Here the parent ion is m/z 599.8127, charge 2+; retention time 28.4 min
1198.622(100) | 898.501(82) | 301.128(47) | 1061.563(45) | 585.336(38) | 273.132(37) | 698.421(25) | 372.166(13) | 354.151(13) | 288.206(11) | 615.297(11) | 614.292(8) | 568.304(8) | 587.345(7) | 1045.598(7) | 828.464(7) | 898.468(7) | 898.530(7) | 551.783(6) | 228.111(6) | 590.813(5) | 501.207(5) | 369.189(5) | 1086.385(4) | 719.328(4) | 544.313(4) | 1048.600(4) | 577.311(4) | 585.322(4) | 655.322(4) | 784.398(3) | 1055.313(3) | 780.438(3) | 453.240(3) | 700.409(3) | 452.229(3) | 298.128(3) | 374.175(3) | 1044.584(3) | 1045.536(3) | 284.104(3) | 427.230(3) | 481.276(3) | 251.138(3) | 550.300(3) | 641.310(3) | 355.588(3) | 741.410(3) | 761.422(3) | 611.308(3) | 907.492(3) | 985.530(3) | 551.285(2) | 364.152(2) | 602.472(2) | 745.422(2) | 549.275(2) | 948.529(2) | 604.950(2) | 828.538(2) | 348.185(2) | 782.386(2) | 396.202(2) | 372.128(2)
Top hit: HYAELPAELR
Match confidence: 0.99
PTMs: none; Calculated monoisotopic mass: 1197.6142 Da; Mass error: -2.8 ppm; Explained intensity: 72%; Backbone bonds with an ion: 7 of 9; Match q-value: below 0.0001; Species: Caulobacter vibrioides; Neutral mass: 1197.611 Da; Order not shown by the fragments: P6-A7, L9-R10
Labelled peaks:
mz,ion
1198.622,precursor
898.501,y8
301.128,b2
1061.563,y9
585.336,y5
273.132,a2
698.421,y6
372.166,b3
354.151,b3-H2O
288.206,y2
614.292,b5
568.304,y5-NH3
590.813,precursor-H2O++
501.207,b4
364.152,internal-YAE
782.386,b7

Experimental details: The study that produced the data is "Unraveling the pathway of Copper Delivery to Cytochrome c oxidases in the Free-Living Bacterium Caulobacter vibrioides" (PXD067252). The sample material stems from Caulobacter vibrioides NA1000. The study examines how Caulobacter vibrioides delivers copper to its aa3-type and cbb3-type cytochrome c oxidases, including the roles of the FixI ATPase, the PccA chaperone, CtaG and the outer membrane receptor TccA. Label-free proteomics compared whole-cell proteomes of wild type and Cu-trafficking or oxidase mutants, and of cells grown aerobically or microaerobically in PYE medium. Experimental condition: strain: NA1000; material: whole cells. Cleaved with trypsin. MS instrument: timsTOF Pro.